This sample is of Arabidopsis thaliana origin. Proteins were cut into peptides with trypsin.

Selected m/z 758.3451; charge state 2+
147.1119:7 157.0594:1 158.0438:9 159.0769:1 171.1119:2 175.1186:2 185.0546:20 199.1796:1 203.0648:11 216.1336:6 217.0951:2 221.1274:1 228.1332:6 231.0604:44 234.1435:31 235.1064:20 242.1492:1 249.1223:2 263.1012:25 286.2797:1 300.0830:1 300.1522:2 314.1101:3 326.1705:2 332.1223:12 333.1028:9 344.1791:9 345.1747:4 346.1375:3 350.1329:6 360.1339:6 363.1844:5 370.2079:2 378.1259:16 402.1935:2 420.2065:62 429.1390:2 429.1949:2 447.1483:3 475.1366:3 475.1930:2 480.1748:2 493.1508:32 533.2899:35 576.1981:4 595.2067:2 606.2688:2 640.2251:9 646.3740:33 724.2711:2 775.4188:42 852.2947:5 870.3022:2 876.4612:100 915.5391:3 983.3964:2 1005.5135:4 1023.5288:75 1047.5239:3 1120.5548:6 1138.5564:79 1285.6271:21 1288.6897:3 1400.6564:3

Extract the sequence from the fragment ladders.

In neutral form, the 2+ precursor at m/z 758.3451 has a mass of 1514.676 Da.

From a start of water plus a proton (19.018), the y ions read from the C-terminal end:
y1 147.1119: +128.0941 = K
y2 234.1435: +87.0316 = S
y3 363.1844: +129.0409 = E
y4 420.2065: +57.0221 = G
y5 533.2899: +113.0834 = L/I
y6 646.3740: +113.0841 = L/I
y7 775.4188: +129.0448 = E
y8 876.4612: +101.0424 = T
y9 1023.5288: +147.0676 = F
y10 1138.5564: +115.0276 = D
y11 1285.6271: +147.0707 = F
y12 1400.6564: +115.0293 = D
Interval from the last y ion to the full peptide (MH+): 115.03 = a gap consistent with D

b series | from N-terminus | start H+ (1.007):
b2 231.0604: +230.0531 = a gap consistent with D + D
b3 378.1259: +147.0655 = F
b4 493.1508: +115.0249 = D
b5 640.2251: +147.0743 = F
b7 870.3022: +230.0771 = a gap that may be E + T (this step gives no order)
b8 983.3964: +113.0942 = L/I

Reading, N- to C-terminus: [115.03 Da]DFDFTELLGESK (unresolved stretches are given as masses). Read L as L or I.

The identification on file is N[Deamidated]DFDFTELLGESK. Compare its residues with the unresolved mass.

The gap of 115.03 is N[Deamidated], calculated 115.027.
Its calculated mass is 1514.678 Da, and the precursor gives 1514.676.

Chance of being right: 0.99
Peak labels: 147.1119 y(1), 171.1119 internal LG, 203.0648 a(2), 216.1336 y(2)-H2O, 221.1274 internal FT-CO, 231.0604 b(2), 234.1435 y(2), 235.1064 internal DF-CO, 249.1223 internal FT, 263.1012 internal DF, 300.1522 internal LGE, 326.1705 internal TEL-H2O, 344.1791 internal TEL, 345.1747 y(3)-H2O, 350.1329 a(3), 363.1844 y(3), 378.1259 b(3), 402.1935 y(4)-H2O, 420.2065 y(4), 475.1366 b(4)-H2O, 493.1508 b(4), 533.2899 y(5), 640.2251 b(5), 646.3740 y(6), 775.4188 y(7), 852.2947 b(7)-H2O, 870.3022 b(7), 876.4612 y(8), 983.3964 b(8), 1005.5135 y(9)-H2O, 1023.5288 y(9), 1120.5548 y(10)-H2O, 1138.5564 y(10), 1285.6271 y(11), 1400.6564 y(12)